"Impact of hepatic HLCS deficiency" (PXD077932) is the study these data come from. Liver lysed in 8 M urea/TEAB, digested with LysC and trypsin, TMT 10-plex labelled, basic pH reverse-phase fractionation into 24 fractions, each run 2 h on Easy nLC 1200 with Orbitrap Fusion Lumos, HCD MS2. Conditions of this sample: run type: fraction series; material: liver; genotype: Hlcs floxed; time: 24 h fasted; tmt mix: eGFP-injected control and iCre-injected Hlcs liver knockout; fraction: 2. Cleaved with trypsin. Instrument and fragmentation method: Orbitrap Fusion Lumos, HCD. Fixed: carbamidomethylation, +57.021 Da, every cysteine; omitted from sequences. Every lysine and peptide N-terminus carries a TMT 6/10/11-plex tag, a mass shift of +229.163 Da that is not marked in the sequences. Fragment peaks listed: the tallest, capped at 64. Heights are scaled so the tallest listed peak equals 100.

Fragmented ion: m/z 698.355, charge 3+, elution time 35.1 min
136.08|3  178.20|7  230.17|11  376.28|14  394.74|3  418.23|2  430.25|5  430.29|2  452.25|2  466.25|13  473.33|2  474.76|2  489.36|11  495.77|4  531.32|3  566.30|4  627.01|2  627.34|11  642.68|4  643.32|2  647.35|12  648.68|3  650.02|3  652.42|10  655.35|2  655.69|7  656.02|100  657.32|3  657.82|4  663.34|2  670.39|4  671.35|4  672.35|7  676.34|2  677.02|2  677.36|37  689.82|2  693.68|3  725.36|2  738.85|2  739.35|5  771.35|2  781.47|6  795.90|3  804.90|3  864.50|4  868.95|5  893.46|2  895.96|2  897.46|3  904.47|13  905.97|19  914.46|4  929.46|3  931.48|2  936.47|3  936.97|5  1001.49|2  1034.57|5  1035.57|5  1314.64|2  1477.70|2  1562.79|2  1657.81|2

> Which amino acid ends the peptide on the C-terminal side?
K, that is, lysine.

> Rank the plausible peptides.
1) GMLREDSM[Oxidation]M[Oxidation]EYLK (confidence 99%)

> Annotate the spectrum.
376.28 [y1]; 489.36 [y2]; 652.42 [y3]; 781.47 [y4]; 418.23 [b2]; 531.32 [b3]; 931.48 [b6]; 466.25 [b6(2+)]; 864.50 [y5-64]; 1657.81 [y11-18]; 670.39 [b4-17]; 914.46 [b6-17]; 1001.49 [b7-17]; 677.02 [precursor-64(3+)]; 136.08 [imm Y]; 230.17 [cleaved tag]

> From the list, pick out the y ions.
y1, y2, y3 and y4.

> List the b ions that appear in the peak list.
b2, b3 and b6.

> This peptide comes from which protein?
Radixin (Rdx, P26043), residues 181 to 193.